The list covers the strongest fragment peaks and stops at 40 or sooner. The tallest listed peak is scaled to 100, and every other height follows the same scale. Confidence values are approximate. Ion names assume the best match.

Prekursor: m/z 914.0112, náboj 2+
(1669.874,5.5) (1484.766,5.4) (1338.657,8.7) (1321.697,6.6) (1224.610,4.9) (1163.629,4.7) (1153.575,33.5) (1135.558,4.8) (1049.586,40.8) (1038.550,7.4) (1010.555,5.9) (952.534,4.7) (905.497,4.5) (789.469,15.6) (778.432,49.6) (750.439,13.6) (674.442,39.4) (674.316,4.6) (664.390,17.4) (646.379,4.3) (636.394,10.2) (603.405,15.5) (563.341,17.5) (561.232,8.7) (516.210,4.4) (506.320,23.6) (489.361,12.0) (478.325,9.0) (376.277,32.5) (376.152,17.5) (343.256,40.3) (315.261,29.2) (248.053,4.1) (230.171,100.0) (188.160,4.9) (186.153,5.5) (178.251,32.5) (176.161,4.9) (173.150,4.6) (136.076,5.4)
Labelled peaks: 376.277 y1 | 489.361 y2 | 603.405 y3 | 674.442 y4 | 789.469 y5 | 952.534 y6 | 1049.586 y7 | 1163.629 y8 | 1321.697 y10 | 1484.766 y11 | 343.256 b1 | 506.320 b2 | 563.341 b3 | 664.390 b4 | 778.432 b5 | 1038.550 b7 | 1153.575 b8 | 1224.610 b9 | 1338.657 b10 | 646.379 b4-H2O | 1135.558 b8-H2O | 315.261 a1 | 478.325 a2 | 636.394 a4 | 750.439 a5 | 1010.555 a7 | 905.497 precursor-NH3++ | 376.152 internal PYD | 561.232 internal PYDAN | 674.316 internal PYDANI | 136.076 Y immonium | 230.171 whole tag
Plausible peptides: {"[TMT6plex]-LYGTNPYDANIK[TMT6plex]": "99%"}
Mods: a TMT 6/10/11-plex tag on the N-terminus and a TMT 6/10/11-plex tag on K12
Elemental formula: C78[13C]8H133N17[15N]2O24
Precursor mass error: +5.4 ppm
Share of listed intensity explained: 90%
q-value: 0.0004
Protein: Putative cell wall binding repeat 2-containing protein (Dhaf_4482, B8FWI5)
Neutral mass: 1826.008 Da
Residues the ladder does not order: none

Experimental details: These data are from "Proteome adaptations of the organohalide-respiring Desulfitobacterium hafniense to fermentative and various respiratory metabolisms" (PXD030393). The sample was obtained from Desulfitobacterium hafniense DCB-2. Sample conditions: strain: DCB-2; material: cells; extract: OFF-Gel peptide fraction; fraction: 04. Digested with trypsin. MS2 spectra: HCD, acquired on Orbitrap Fusion Lumos.